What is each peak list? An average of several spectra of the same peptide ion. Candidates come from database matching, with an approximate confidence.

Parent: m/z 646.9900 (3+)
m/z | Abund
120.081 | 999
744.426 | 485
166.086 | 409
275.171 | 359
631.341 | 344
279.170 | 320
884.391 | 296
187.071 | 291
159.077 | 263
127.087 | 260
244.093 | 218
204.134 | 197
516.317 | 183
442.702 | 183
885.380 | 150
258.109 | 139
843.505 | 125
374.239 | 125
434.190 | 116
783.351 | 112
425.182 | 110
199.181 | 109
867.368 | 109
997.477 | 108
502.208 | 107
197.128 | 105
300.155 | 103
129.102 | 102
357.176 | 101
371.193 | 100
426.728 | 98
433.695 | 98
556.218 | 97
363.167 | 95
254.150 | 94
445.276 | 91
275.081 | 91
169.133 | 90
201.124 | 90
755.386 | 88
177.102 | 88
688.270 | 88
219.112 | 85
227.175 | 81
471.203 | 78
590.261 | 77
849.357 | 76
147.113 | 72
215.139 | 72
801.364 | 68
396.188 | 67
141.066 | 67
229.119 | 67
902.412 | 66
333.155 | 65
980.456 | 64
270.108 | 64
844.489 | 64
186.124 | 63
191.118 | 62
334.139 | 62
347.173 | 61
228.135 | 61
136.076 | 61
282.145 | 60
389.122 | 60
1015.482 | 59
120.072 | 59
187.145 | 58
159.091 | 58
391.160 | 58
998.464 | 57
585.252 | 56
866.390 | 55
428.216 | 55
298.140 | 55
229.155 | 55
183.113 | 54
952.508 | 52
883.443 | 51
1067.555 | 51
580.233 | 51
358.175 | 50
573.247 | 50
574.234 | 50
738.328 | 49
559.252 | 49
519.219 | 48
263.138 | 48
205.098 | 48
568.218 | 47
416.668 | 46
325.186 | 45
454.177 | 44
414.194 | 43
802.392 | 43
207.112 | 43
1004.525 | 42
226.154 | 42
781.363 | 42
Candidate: DAGFQAF(+44.99)ADKVLDAAVAGK - very strong
Modifications: nitration on F7; Matched intensity: 43%; Protein match: Elongation factor Ts (tsf, P0A6P1); Location: 86-104; Protein's organism: Escherichia coli; Order taken from the database: D1-A2, F7-V11
Explained peaks:
ion	m/z
immonium F	120.08
y(1)-H2O	129.10
y(1)	147.11
a(2)	159.08
y(2)-H2O	186.12
b(2)	187.07
y(2)	204.13
int VAG	228.14
b(3)	244.09
int DAA	258.11
y(3)	275.17
int LDA	300.16
int GFQ	333.16
int FQA	347.17
int DAAV	357.18
int DAAV isotope	358.18
a(4)	363.17
int LDAA	371.19
y(4)	374.24
b(4)	391.16
y(5)	445.28
y(6)	516.32
b(5)	519.22
b(6)	590.26
y(7)	631.34
y(8)	744.43

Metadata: The sample comes from Escherichia coli. Fragmented by HCD.